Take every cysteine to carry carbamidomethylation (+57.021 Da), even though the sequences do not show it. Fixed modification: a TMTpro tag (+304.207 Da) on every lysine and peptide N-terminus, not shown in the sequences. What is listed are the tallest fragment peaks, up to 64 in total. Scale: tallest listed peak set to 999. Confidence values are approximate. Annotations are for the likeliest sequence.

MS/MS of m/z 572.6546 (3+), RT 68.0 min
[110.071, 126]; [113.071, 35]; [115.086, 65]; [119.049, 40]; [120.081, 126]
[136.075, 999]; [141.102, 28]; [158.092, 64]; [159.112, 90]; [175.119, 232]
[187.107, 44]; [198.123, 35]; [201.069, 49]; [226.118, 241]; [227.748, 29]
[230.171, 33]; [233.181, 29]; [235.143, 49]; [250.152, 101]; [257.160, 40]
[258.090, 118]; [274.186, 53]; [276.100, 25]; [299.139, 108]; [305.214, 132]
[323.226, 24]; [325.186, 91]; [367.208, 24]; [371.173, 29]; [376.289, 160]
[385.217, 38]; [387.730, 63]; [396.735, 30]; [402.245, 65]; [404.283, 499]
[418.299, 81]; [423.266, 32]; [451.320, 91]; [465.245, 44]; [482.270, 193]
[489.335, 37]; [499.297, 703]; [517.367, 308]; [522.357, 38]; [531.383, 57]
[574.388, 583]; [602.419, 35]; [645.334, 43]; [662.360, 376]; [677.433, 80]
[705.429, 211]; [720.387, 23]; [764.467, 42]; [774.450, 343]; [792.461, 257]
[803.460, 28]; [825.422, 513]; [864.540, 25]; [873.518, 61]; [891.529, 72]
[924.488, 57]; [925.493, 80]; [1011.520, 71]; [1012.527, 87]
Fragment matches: 136.08 imm(Y), 158.09 y1-NH3, 159.11 int SV-CO, 175.12 y1, 187.11 int SV, 198.12 int PQ-CO, 226.12 int PQ, 250.15 y4++, 257.16 y2-NH3, 258.09 int GMS-H2O, 274.19 y2, 276.10 int GMS, 305.21 whole tag, 325.19 int PQV, 376.29 a1, 385.22 y3-NH3, 402.25 y3, 404.28 b1, 482.27 y4-NH3, 499.30 y4, 517.37 b2, 574.39 b3, 645.33 y5-NH3, 662.36 y5, 677.43 a4, 705.43 b4, 764.47 a5, 774.45 b5-H2O, 792.46 b5, 825.42 y6, 873.52 b6-H2O, 891.53 b6, 924.49 y7, 1011.52 y8, 1012.53 y8 13C
Top hit: VIGMSVYYPQVR
Match probability: 99%
Alternatives: -
Modifications: only the fixed ones
Calculated mass: 1714.9401 Da
Error: +1.1 ppm
Source protein: Protein furry homolog-like (FRYL, O94915)
Protein positions: 501-512
Observed mass: 1714.942 Da
Order not shown by the fragments: none

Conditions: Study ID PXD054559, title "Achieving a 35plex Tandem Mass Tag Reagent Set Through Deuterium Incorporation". Species of origin: Homo sapiens. Conditions of this sample: material: cells. Proteolysis was carried out with trypsin. For these spectra the fragmentation method was HCD.